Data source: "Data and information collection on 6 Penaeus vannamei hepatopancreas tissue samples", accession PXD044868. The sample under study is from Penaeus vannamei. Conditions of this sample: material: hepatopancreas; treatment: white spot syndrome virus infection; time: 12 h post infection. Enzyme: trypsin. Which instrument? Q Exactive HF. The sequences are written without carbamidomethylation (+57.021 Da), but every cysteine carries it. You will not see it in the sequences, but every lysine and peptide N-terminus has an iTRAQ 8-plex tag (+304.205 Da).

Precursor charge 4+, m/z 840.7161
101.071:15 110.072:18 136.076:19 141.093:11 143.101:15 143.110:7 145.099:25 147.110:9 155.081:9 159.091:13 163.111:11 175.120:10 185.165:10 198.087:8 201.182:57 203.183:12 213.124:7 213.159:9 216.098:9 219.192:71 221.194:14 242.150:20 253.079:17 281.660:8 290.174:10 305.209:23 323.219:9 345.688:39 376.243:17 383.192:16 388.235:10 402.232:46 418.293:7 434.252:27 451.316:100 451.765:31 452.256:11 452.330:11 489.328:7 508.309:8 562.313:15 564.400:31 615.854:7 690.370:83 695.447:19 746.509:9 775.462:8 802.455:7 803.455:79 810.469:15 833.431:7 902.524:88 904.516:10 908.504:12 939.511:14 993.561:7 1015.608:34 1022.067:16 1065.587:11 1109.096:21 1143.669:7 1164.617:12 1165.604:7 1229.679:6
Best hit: EQQIVIQSSGGLSKDEIEN(deam)MIK [confident]
Modified residues: deamidation on N19; Share of listed intensity explained: 52%; Cleavages seen: 16 of 21; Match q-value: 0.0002
Peak identities: 101.071 is immonium Q, 185.165 is IV-CO internal, 198.087 is QS-H2O internal, 213.159 is IV internal, 216.098 is QS internal, 242.150 is QI internal, 434.252 is b1, 451.316 is y1, 562.313 is b2, 564.400 is y2, 690.370 is b3, 695.447 is y3, 775.462 is a4, 803.455 is b4, 810.469 is y4, 902.524 is b5, 908.504 is y10^2, 939.511 is y5, 993.561 is y12^2, 1015.608 is b6, 1022.067 is y13^2, 1065.587 is y14^2, 1109.096 is y15^2, 1143.669 is b7, 1164.617 is y7-NH3, 1229.679 is y17^2